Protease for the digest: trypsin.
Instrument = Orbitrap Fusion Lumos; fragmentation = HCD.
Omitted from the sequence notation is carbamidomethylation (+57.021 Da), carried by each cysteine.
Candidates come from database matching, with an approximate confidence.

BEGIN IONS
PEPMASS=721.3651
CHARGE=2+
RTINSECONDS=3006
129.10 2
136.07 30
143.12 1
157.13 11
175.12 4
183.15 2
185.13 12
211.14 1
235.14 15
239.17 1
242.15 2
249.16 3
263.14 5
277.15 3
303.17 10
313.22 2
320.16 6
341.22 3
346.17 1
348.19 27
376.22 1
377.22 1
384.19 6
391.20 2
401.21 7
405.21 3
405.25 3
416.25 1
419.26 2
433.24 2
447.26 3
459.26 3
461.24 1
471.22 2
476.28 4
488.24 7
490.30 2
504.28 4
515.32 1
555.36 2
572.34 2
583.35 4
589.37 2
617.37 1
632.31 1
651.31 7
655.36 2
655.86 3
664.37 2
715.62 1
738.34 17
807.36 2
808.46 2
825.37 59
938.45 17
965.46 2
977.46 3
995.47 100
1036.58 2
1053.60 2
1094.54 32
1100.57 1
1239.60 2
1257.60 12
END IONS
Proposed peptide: ALYVGISSYSPER
Estimated confidence: 0.99
Competing matches: none
Modifications: none
Molecular formula: C65H100N16O21
Calculated monoisotopic mass: 1440.7249 Da
Explained intensity: 86%
Bond coverage: 10 of 12
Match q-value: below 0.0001
Neutral mass: 1440.716 Da
Fragment ions: 995.47 y9+ | 825.37 y7+ | 1094.54 y10+ | 136.07 immonium Y | 348.19 b3+ | 938.45 y8+ | 738.34 y6+ | 235.14 internal YV-CO | 185.13 b2+ | 1257.60 y11+ | 157.13 a2+ | 651.31 y5+ | 488.24 y4+ | 401.21 y3+ | 320.16 internal YVG | 384.19 y3-NH3+ | 263.14 internal YV | 504.28 b5+ | 175.12 y1+ | 476.28 a5+ | 277.15 internal LY | 977.46 y9-H2O+ | 447.26 b4+ | 249.16 internal LY-CO | 471.22 y4-NH3+ | 419.26 a4+ | 433.24 internal LYVG | 589.37 a6+ | 807.36 y7-H2O+ | 1239.60 y11-H2O+ | 376.22 internal LYV | 617.37 b6+